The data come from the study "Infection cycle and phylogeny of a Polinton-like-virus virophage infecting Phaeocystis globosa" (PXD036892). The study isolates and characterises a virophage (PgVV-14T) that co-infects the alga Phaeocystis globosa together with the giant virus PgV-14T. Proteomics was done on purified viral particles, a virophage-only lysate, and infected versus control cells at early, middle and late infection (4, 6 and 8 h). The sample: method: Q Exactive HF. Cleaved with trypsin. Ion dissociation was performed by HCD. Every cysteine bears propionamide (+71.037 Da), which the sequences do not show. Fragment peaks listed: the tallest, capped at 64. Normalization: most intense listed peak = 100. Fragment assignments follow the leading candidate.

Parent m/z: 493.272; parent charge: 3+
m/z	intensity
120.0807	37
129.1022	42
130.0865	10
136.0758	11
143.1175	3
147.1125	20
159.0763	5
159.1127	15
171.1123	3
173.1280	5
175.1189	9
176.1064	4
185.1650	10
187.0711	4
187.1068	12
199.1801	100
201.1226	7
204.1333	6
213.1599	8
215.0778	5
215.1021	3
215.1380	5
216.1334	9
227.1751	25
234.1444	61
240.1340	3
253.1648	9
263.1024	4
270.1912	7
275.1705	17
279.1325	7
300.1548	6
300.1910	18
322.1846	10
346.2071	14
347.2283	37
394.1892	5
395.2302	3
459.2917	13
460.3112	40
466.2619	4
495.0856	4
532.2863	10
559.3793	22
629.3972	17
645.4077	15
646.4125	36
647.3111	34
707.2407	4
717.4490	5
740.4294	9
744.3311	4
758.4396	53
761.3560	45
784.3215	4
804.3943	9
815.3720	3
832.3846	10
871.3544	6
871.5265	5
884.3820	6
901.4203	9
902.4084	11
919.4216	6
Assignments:
199.1801 int II-CO
234.1444 y2
761.3560 b6
129.1022 y1-H2O
460.3112 y4
120.0807 F immonium
347.2283 y3
646.4125 y6
647.3111 b5
227.1751 int II
559.3793 y5
147.1125 y1
300.1910 int SVI
159.1127 int SV-CO
187.1068 int SV
185.1650 int VI-CO
532.2863 b4
130.0865 y1-NH3
832.3846 b7
253.1648 b2-NH3
216.1334 y2-H2O
804.3943 a7
901.4203 b8-H2O
213.1599 int VI
270.1912 b2
201.1226 int IS
919.4216 b8
717.4490 y7
159.0763 int AS
173.1280 int IS-CO
744.3311 b6-NH3
263.1024 int FD
815.3720 b7-NH3
Best candidate: LRFDDNASVIISK
Conf.: 0.99
PTMs: none | Formula: C65H108N18O21 | Theoretical neutral mass: 1476.7936 Da | Intensity explained: 71% | Source protein: Ribosomal protein L14 (rpl14, G9FI72) | Residues whose order the peaks leave open: L1-R2, F3-D4